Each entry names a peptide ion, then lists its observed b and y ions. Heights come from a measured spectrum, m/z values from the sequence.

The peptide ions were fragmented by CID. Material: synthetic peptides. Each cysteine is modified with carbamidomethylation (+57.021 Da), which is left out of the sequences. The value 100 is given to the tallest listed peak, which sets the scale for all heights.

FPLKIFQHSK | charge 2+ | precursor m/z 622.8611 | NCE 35
234.145 [8][y2] 245.128 [12][b2]
300.199 [1][b5 2+] 358.213 [12][b3]
371.204 [11][y3] 373.734 [1][b6 2+]
380.211 [1][y6 2+] 437.763 [1][b7 2+]
444.259 [7][y7 2+] 486.307 [16][b4]
499.262 [7][y4] 500.801 [21][y8 2+]
506.292 [16][b8 2+] 549.327 [100][y9 2+]
549.808 [100][b9 2+] 599.392 [17][b5]
646.331 [38][y5] 746.460 [10][b6]
759.415 [63][y6] 874.519 [17][b7]
887.510 [38][y7] 1000.594 [21][y8]
1011.577 [24][b8] 1097.647 [4][y9]
1098.609 [12][b9]

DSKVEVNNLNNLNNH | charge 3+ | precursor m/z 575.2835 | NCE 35
166.084 [1][b3 2+] 203.066 [1][b2]
249.127 [2][y4 2+] 270.120 [3][y2]
280.140 [1][b5 2+] 306.148 [2][y5 2+]
331.161 [2][b3] 363.170 [5][y6 2+]
384.163 [12][y3] 386.695 [3][b7 2+]
419.712 [4][y7 2+] 430.230 [3][b4]
443.717 [12][b8 2+] 476.733 [6][y8 2+]
497.247 [15][y4] 500.259 [35][b9 2+]
557.280 [100][b10 2+] 559.272 [29][b5]
583.289 [5][y10 2+] 611.290 [17][y5]
614.302 [12][b11 2+] 647.810 [7][y11 2+]
658.341 [16][b6] 670.844 [14][b12 2+]
697.345 [7][y12 2+] 725.333 [44][y6]
761.392 [6][y13 2+] 772.384 [5][b7]
784.887 [12][b14 2+] 804.908 [2][y14 2+]
838.417 [4][y7] 886.427 [13][b8]
952.460 [2][y8] 999.511 [3][b9]
1066.502 [1][y9] 1113.553 [1][b10]
1165.571 [1][y10] 1227.596 [1][b11]
1294.613 [1][y11] 1340.680 [1][b12]

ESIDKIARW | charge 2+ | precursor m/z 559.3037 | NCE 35
205.097 [9][y1] 217.082 [4][b2]
273.163 [1][y4 2+] 287.148 [1][b5 2+]
330.166 [2][b3] 337.211 [28][y5 2+]
361.198 [15][y2] 379.208 [1][b7 2+]
394.724 [14][y6 2+] 432.235 [84][y3]
445.193 [12][b4] 451.266 [34][y7 2+]
457.259 [100][b8 2+] 494.782 [65][y8 2+]
545.319 [81][y4] 573.288 [3][b5]
673.414 [62][y5] 686.372 [12][b6]
757.409 [6][b7] 788.441 [43][y6]
901.525 [6][y7] 913.510 [13][b8]
988.557 [1][y8]

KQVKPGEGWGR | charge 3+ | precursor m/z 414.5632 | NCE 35
129.084 [39][b2 2+] 175.119 [3][y1]
178.618 [1][b3 2+] 209.614 [1][y3 2+]
232.140 [7][y2] 238.124 [1][y4 2+]
257.161 [3][b2] 291.192 [1][b5 2+]
302.646 [1][y5 2+] 319.703 [1][b6 2+]
331.156 [1][y6 2+] 356.229 [9][b3]
379.683 [48][y7 2+] 384.224 [3][b7 2+]
418.220 [4][y3] 443.730 [18][y8 2+]
475.241 [32][y4] 484.324 [7][b4]
493.264 [49][y9 2+] 534.285 [5][b10 2+]
557.294 [100][y10 2+] 581.377 [1][b5]
604.284 [8][y5] 638.398 [1][b6]
661.305 [10][y6] 758.358 [66][y7]
767.441 [1][b7] 824.462 [1][b8]
886.453 [6][y8] 985.521 [1][y9]

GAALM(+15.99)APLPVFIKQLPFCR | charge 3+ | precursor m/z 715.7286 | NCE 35
200.103 [1][b3] 290.139 [1][y4 2+]
313.187 [3][b4] 335.150 [1][y2]
410.710 [1][y6 2+] 460.222 [7][b5]
474.758 [1][y7 2+] 482.218 [1][y3]
531.260 [11][b6] 531.300 [11][y8 2+]
579.271 [5][y4] 604.834 [3][y9 2+]
628.312 [2][b7] 654.368 [2][y10 2+]
663.386 [2][b13 2+] 692.355 [2][y5]
702.895 [9][y11 2+] 741.396 [2][b8]
759.437 [2][y12 2+] 783.957 [3][b15 2+]
807.963 [92][y13 2+] 820.413 [2][y6]
832.484 [1][b16 2+] 838.449 [1][b9]
843.482 [77][y14 2+] 916.999 [100][y15 2+]
937.518 [1][b10] 948.508 [1][y7]
973.541 [9][y16 2+] 986.033 [1][b18 2+]
1009.060 [2][y17 2+] 1044.578 [1][y18 2+]
1061.592 [1][y8] 1084.586 [1][b11]
1197.670 [1][b12] 1208.661 [1][y9]
1325.765 [1][b13] 1404.782 [1][y11]
1614.919 [1][y13]

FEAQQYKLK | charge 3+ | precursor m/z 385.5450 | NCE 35
147.113 [2][y1] 194.650 [1][y3 2+]
260.197 [2][y2] 276.181 [1][y4 2+]
277.118 [25][b2] 340.211 [1][y5 2+]
348.155 [2][b3] 388.292 [1][y3]
404.240 [3][y6 2+] 439.758 [100][y7 2+]
476.214 [5][b4] 504.280 [45][y8 2+]
504.761 [45][b8 2+] 551.355 [4][y4]
604.273 [1][b5] 679.414 [5][y5]
767.336 [1][b6] 807.472 [1][y6]
878.509 [1][y7] 895.431 [1][b7]

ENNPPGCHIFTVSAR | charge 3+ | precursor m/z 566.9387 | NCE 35
167.098 [1][y3 2+] 175.119 [1][y1]
216.632 [1][y4 2+] 244.093 [3][b2]
246.156 [1][y2] 267.156 [1][y5 2+]
333.188 [1][y3] 358.136 [2][b3]
397.232 [1][y7 2+] 432.257 [2][y4]
453.680 [1][b8 2+] 455.188 [1][b4]
465.761 [3][y8 2+] 510.222 [1][b9 2+]
533.304 [5][y5] 545.777 [2][y9 2+]
552.241 [1][b5] 574.287 [4][y10 2+]
583.756 [1][b10 2+] 609.263 [1][b6]
622.814 [57][y11 2+] 634.280 [1][b11 2+]
671.340 [100][y12 2+] 680.373 [5][y6]
683.814 [1][b12 2+] 727.330 [1][b13 2+]
728.362 [18][y13 2+] 762.849 [1][b14 2+]
769.293 [1][b7] 785.383 [1][y14 2+]
793.457 [1][y7] 906.352 [1][b8]
930.516 [1][y8] 1019.436 [1][b9]
1090.546 [1][y9] 1147.568 [1][y10]
1166.505 [1][b10] 1244.620 [1][y11]

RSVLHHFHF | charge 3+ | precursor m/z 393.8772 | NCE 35
152.076 [1][y2 2+] 166.086 [38][y1]
172.108 [1][b3 2+] 244.140 [1][b2]
294.140 [41][y4 2+] 297.180 [16][b5 2+]
303.145 [11][y2] 343.209 [9][b3]
362.669 [24][y5 2+] 365.709 [32][b6 2+]
419.211 [3][y6 2+] 439.243 [18][b7 2+]
450.214 [10][y3] 456.293 [32][b4]
507.773 [100][b8 2+] 512.262 [5][y8 2+]
587.273 [26][y4] 593.352 [25][b5]
724.331 [2][y5] 730.411 [4][b6]
877.479 [5][b7] 1023.516 [1][y8]

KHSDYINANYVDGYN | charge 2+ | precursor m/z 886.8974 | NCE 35
266.161 [3][b2] 296.124 [1][y2]
353.146 [6][y3] 353.193 [6][b3]
465.227 [1][b8 2+] 468.173 [7][y4]
468.220 [7][b4] 522.249 [1][b9 2+]
567.241 [7][y5] 603.781 [5][b10 2+]
631.283 [5][b5] 653.315 [7][b11 2+]
710.828 [29][b12 2+] 730.304 [10][y6]
739.339 [15][b13 2+] 744.367 [18][b6]
820.871 [100][b14 2+] 844.347 [4][y7]
858.410 [12][b7] 915.384 [2][y8]
929.448 [11][b8] 1029.427 [8][y9]
1043.490 [11][b9] 1142.511 [3][y10]
1206.554 [21][b10] 1305.575 [31][y11]
1305.622 [31][b11] 1420.602 [9][y12]
1420.649 [9][b12] 1477.671 [1][b13]
1507.634 [2][y13] 1640.734 [1][b14]
1644.693 [1][y14]